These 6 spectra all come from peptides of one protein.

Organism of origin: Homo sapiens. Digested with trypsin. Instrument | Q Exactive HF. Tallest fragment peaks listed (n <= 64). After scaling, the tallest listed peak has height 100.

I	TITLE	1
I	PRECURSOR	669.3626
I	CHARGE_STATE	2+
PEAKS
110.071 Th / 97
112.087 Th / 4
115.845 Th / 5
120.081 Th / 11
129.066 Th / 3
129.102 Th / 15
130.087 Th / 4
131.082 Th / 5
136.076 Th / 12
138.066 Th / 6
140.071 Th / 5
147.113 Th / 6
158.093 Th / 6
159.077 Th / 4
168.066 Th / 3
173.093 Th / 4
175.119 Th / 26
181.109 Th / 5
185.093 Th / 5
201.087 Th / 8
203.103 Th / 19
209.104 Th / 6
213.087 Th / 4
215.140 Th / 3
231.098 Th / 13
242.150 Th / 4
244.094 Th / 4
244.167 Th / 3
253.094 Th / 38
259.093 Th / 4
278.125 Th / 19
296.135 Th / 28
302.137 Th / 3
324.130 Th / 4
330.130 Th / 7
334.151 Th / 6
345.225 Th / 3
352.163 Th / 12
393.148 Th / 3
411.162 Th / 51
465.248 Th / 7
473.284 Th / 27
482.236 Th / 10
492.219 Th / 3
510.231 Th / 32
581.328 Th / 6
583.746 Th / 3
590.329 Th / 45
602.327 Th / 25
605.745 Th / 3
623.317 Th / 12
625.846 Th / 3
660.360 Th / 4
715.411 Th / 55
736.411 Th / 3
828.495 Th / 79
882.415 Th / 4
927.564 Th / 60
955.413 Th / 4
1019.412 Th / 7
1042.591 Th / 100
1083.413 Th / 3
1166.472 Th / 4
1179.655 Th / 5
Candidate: SAHDVILEGAGLR
Match confidence: very strong
Alternative assignments: none close
Matched peaks: 175.119 = y1 +R, 345.225 = y3 +GL, 473.284 = y5 +GA, 602.327 = y6 +E, 715.411 = y7 +L, 828.495 = y8 +I, 927.564 = y9 +V, 1042.591 = y10 +D, 1179.655 = y11 +H, 590.329 = y11 2+, 625.846 = y12 2+ +A, 159.077 = b2 +SA, 296.135 = b3 +H, 411.162 = b4 +D, 510.231 = b5 +V, 623.317 = b6 +I, 158.093 = y1-NH3, 581.328 = y11-H2O 2+, 278.125 = b3-H2O, 393.148 = b4-H2O, 492.219 = b5-H2O, 131.082 = a2, 482.236 = a5, 660.360 = parent-H2O 2+, 129.066 = internal GA, 181.109 = internal AH-CO, 209.104 = internal AH, 242.150 = internal AGL, 253.094 = internal HD, 324.130 = internal AHD, 352.163 = internal HDV, 465.248 = internal HDVI, 110.071 = imm. H, 112.087 = imm. R-NH3

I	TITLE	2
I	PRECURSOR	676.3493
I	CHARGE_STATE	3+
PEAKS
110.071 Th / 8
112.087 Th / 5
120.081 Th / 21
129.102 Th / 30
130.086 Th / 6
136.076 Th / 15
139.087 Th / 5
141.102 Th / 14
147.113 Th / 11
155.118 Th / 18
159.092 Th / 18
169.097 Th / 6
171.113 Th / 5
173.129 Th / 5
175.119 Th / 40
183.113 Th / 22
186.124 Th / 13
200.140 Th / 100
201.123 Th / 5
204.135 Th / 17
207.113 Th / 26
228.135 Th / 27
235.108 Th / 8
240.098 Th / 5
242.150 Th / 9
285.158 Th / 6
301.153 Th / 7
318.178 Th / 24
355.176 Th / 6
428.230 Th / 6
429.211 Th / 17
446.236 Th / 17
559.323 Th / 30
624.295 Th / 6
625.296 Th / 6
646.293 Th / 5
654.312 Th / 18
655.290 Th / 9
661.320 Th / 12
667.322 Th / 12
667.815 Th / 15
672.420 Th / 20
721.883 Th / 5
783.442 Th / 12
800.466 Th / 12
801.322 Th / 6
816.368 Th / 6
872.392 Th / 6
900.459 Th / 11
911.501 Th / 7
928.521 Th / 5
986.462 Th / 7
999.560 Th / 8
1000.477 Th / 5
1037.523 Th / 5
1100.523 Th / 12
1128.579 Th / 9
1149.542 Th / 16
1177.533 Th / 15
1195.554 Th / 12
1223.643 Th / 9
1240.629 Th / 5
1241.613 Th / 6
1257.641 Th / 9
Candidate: NLGNWK[+57.0215]EEAQQLLQNGK
Match confidence: strong
Alternative assignments: none close
Matched peaks: 147.113 = y1 +K, 204.135 = y2 +G, 318.178 = y3 +N, 446.236 = y4 +Q, 559.323 = y5 +L, 800.466 = y7 +QL, 928.521 = y8 +Q, 999.560 = y9 +A, 1257.641 = y11 +EE, 721.883 = y12 2+ +K[+57.0215], 900.459 = y15 2+ +GNW, 228.135 = b2 +NL, 285.158 = b3 +G, 129.102 = y1-H2O, 130.086 = y1-NH3, 186.124 = y2-H2O, 301.153 = y3-NH3, 429.211 = y4-NH3, 783.442 = y7-NH3, 911.501 = y8-NH3, 1240.629 = y11-NH3, 200.140 = a2, 171.113 = internal LG, 242.150 = internal QL, 159.092 = imm. W

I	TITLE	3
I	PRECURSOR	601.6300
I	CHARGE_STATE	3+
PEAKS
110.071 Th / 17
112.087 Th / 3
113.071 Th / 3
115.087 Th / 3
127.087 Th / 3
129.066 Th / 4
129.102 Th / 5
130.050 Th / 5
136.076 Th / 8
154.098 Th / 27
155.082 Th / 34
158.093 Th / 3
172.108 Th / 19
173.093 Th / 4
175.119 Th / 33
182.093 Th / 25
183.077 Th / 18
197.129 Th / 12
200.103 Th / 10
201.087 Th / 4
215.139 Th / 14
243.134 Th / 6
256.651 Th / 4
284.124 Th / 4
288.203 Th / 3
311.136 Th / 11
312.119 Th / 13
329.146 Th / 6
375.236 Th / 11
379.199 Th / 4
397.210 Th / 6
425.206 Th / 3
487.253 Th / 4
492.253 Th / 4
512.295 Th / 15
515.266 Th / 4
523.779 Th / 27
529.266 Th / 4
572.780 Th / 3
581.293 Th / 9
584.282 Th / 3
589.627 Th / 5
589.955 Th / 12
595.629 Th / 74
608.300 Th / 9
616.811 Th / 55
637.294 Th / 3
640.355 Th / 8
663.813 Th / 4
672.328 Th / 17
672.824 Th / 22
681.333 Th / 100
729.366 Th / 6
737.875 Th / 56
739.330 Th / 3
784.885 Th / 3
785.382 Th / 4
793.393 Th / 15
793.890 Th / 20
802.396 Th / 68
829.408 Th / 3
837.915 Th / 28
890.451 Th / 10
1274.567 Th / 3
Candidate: QAEIEADRSYQHSLR
Match confidence: very strong
Alternative assignments: none close
Matched peaks: 175.119 = y1 +R, 288.203 = y2 +L, 375.236 = y3 +S, 512.295 = y4 +H, 256.651 = y4 2+, 640.355 = y5 +Q, 890.451 = y7 +SY, 523.779 = y8 2+ +R, 581.293 = y9 2+ +D, 616.811 = y10 2+ +A, 681.333 = y11 2+ +E, 737.875 = y12 2+ +I, 492.253 = y12 3+, 802.396 = y13 2+ +E, 837.915 = y14 2+ +A, 200.103 = b2 +QA, 329.146 = b3 +E, 158.093 = y1-NH3, 515.266 = y8-NH3 2+, 572.780 = y9-NH3 2+, 608.300 = y10-NH3 2+, 672.328 = y11-H2O 2+, 672.824 = y11-NH3 2+, 729.366 = y12-NH3 2+, 793.393 = y13-H2O 2+, 793.890 = y13-NH3 2+, 829.408 = y14-NH3 2+, 182.093 = b2-H2O, 183.077 = b2-NH3, 311.136 = b3-H2O, 312.119 = b3-NH3, 425.206 = b4-NH3, 739.330 = b7-H2O, 1274.567 = b11-NH3, 637.294 = b11-H2O 2+, 172.108 = a2, 595.629 = parent-H2O 3+, 173.093 = internal AE-CO, 201.087 = internal AE, 215.139 = internal EI-CO, 243.134 = internal EI, 110.071 = imm. H, 112.087 = imm. R-NH3, 136.076 = imm. Y

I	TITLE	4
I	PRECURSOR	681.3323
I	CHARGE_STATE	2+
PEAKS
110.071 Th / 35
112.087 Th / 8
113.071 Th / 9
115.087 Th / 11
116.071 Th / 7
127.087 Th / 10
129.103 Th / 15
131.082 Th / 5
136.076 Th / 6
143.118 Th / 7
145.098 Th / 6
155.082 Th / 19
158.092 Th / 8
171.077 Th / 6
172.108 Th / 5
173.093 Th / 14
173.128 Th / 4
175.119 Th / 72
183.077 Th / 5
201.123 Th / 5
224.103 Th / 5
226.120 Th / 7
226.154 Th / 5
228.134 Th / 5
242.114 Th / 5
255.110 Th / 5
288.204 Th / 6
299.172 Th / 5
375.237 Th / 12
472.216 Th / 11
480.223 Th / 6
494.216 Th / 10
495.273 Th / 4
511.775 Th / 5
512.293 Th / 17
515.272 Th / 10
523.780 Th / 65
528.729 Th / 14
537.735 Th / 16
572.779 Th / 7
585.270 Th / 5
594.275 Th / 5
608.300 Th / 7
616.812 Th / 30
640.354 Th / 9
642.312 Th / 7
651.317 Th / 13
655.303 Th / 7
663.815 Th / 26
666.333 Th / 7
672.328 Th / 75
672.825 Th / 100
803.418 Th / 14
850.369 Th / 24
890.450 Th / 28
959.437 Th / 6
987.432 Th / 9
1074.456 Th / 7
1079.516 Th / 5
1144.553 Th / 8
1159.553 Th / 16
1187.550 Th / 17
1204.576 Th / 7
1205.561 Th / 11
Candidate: EADRSYQHSLR
Match confidence: very strong
Alternative assignments: none close
Matched peaks: 175.119 = y1 +R, 288.204 = y2 +L, 375.237 = y3 +S, 512.293 = y4 +H, 640.354 = y5 +Q, 803.418 = y6 +Y, 890.450 = y7 +S, 523.780 = y8 2+ +R, 616.812 = y10 2+ +AD, 472.216 = b4, 850.369 = b7 +SYQ, 987.432 = b8 +H, 494.216 = b8 2+, 1074.456 = b9 +S, 537.735 = b9 2+, 1187.550 = b10 +L, 594.275 = b10 2+, 158.092 = y1-NH3, 495.273 = y4-NH3, 1144.553 = y9-NH3, 572.779 = y9-NH3 2+, 608.300 = y10-NH3 2+, 183.077 = b2-H2O, 528.729 = b9-H2O 2+, 585.270 = b10-H2O 2+, 173.093 = a2, 959.437 = a8, 1159.553 = a10, 672.328 = parent-H2O 2+, 672.825 = parent-NH3 2+, 173.128 = internal SL-CO, 201.123 = internal SL, 110.071 = imm. H, 112.087 = imm. R-NH3, 136.076 = imm. Y

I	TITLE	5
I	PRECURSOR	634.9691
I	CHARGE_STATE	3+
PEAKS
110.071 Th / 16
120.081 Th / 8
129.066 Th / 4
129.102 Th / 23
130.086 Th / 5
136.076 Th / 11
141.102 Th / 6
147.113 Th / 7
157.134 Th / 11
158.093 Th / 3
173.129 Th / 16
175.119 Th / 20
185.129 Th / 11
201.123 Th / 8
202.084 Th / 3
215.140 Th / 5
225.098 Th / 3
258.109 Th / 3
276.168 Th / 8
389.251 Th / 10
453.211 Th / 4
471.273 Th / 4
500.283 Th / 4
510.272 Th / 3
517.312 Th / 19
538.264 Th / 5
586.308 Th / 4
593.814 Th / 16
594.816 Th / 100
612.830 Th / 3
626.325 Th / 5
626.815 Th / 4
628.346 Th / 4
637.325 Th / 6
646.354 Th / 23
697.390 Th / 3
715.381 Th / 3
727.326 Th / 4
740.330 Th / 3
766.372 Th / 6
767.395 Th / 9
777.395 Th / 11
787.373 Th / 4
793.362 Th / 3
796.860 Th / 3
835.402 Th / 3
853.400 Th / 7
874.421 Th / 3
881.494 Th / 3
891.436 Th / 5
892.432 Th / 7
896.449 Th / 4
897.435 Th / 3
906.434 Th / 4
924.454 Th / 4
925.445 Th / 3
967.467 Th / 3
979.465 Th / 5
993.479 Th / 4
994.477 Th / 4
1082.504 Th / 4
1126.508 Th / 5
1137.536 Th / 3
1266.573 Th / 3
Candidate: LAESHVESASN[+0.9840]MEQLTR
Match confidence: strong
Alternative assignments: none close
Matched peaks: 175.119 = y1 +R, 276.168 = y2 +T, 389.251 = y3 +L, 517.312 = y4 +Q, 646.354 = y5 +E, 777.395 = y6 +M, 892.432 = y7 +N[+0.9840], 979.465 = y8 +S, 1137.536 = y10 +SA, 1266.573 = y11 +E, 185.129 = b2 +LA, 538.264 = b5 +ESH, 637.325 = b6 +V, 766.372 = b7 +E, 853.400 = b8 +S, 924.454 = b9 +A, 1126.508 = b11 +SN[+0.9840], 158.093 = y1-NH3, 500.283 = y4-NH3, 628.346 = y5-H2O, 874.421 = y7-H2O, 835.402 = b8-H2O, 906.434 = b9-H2O, 993.479 = b10-H2O, 157.134 = a2, 510.272 = a5, 896.449 = a9, 215.140 = internal LT, 225.098 = internal SH, 258.109 = internal EQ, 453.211 = internal ESHV, 110.071 = imm. H, 994.477 = b10-H2O M+1

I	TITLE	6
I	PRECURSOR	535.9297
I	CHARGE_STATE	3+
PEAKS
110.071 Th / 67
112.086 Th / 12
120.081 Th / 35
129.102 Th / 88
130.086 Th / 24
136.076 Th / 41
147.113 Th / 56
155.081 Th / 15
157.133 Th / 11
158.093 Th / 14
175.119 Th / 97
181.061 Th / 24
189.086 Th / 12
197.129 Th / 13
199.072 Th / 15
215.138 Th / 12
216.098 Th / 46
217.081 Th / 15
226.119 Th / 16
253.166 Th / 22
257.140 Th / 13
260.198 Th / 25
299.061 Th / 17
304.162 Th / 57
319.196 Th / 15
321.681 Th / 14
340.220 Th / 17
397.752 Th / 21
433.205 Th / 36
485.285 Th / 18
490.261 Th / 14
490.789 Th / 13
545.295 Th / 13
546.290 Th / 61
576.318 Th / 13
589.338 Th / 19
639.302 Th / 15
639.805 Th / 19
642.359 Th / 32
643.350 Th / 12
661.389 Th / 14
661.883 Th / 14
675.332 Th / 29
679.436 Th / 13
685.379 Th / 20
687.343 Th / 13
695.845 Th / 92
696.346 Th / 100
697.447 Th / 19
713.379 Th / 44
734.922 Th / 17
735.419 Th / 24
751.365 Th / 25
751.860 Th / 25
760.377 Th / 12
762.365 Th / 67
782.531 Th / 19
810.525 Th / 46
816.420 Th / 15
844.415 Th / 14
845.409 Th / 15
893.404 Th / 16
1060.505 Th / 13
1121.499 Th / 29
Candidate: SQLRPMMSELEER
Match confidence: very strong
Alternative assignments: none close
Matched peaks: 175.119 = y1 +R, 304.162 = y2 +E, 433.205 = y3 +E, 546.290 = y4 +L, 675.332 = y5 +E, 762.365 = y6 +S, 893.404 = y7 +M, 1121.499 = y9 +PM, 639.302 = y10 2+ +R, 695.845 = y11 2+ +L, 216.098 = b2 +SQ, 485.285 = b4 +LR, 713.379 = b6 +PM, 844.415 = b7 +M, 158.093 = y1-NH3, 751.365 = y12-NH3 2+, 199.072 = b2-NH3, 696.346 = b6-NH3, 685.379 = a6, 816.420 = a7, 189.086 = internal SE-CO, 217.081 = internal SE, 112.086 = imm. R-NH3, 639.805 = y10 2+ M+1, 751.860 = y12-NH3 2+ M+1

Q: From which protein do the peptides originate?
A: Laminin subunit gamma-2 (LAMC2, Q13753).

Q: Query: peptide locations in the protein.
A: SAHDVILEGAGLR (283-295), LAESHVESASNMEQLTR (764-780), QAEIEADRSYQHSLR (836-850), EADRSYQHSLR (840-850), NLGNWKEEAQQLLQNGK (898-914), SQLRPMMSELEER (1136-1148).

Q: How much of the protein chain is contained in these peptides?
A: The protein has 1193 residues and they cover 75 of them (6%).